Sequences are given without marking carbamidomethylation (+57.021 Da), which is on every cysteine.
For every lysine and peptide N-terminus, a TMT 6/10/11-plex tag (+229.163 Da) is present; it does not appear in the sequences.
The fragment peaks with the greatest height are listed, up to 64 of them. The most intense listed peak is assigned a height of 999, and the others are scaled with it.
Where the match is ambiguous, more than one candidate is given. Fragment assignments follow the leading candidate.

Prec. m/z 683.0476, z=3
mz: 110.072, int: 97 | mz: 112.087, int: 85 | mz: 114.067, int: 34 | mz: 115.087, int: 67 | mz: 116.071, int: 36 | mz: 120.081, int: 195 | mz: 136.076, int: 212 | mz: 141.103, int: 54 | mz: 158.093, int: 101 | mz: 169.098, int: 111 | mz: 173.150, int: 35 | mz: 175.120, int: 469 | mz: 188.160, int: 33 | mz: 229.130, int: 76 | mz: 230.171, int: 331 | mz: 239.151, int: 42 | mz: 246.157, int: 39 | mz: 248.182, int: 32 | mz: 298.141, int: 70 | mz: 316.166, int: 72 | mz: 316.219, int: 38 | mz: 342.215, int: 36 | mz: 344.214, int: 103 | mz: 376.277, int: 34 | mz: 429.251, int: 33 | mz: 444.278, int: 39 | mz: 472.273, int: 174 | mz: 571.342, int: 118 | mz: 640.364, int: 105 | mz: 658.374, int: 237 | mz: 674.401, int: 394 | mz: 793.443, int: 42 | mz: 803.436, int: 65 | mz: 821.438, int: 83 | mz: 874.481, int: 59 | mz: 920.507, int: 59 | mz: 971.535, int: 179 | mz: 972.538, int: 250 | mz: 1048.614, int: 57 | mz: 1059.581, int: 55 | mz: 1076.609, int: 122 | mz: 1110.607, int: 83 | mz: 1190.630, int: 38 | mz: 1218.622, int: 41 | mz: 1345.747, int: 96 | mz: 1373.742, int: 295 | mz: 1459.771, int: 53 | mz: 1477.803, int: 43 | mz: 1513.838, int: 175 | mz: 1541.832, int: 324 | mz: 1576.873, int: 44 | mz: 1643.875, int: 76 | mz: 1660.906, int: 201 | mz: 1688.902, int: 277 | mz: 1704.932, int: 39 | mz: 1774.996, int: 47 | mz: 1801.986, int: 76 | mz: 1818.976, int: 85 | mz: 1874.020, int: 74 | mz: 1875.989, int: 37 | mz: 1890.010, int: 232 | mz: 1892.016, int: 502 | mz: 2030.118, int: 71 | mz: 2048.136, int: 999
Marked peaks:
- 175.120: y1+
- 246.157: y2+
- 674.401: y6+
- 803.436: y7+
- 874.481: y8+
- 971.535: y9+
- 344.214: b1+
- 472.273: b2+
- 571.342: b3+
- 658.374: b4+
- 821.438: b5+
- 920.507: b6+
- 1076.609: b7+
- 1373.742: b10+
- 1541.832: b12+
- 1688.902: b13+
- 1801.986: b14+
- 158.093: y1-NH3+
- 229.130: y2-NH3+
- 342.215: y3-NH3+
- 1110.607: y10-NH3+
- 1459.771: y13-NH3+
- 640.364: b4-H2O+
- 1059.581: b7-NH3+
- 316.219: a1+
- 444.278: a2+
- 793.443: a5+
- 1048.614: a7+
- 1345.747: a10+
- 1513.838: a12+
- 1660.906: a13+
- 141.103: int(PA-CO)
- 169.098: int(PA)
- 298.141: int(PAE)
- 316.166: int(PAF)
- 429.251: int(PAFL)
- 112.087: imm R-NH3
- 120.081: imm F
- 136.076: imm Y
- 230.171: whole tag
Sequence: NQVSYVRPAEPAFLAR
Confidence: 99%
Alternatives: none close
Modified residues: only the fixed ones; Theoretical neutral mass: 2046.1213 Da; Precursor error: -0.2 ppm; Matched intensity: 64%; Backbone bonds with an ion: 14 of 15; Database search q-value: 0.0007; Protein: Uncharacterized protein KIAA1143 (KIAA1143, Q96AT1); Location: 5-20; Organism: Homo sapiens; Residues whose order the peaks leave open: P11-A12

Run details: The sample was taken from Homo sapiens. Recorded for this sample: strain: iPSC line with NKX2-1 GFP and SFTPC tdTomato reporters; material: iPSC-derived alveolar epithelial type 2 cells; genotype: doxycycline-inducible KRAS G12D in AAVS1; extract: whole proteome; tmt mix: doxycycline vs vehicle. The sample was digested using trypsin. Instrument for these spectra: Q Exactive HF-X. Processing: isotope clusters collapsed and converted to charge 1; other peaks left as measured.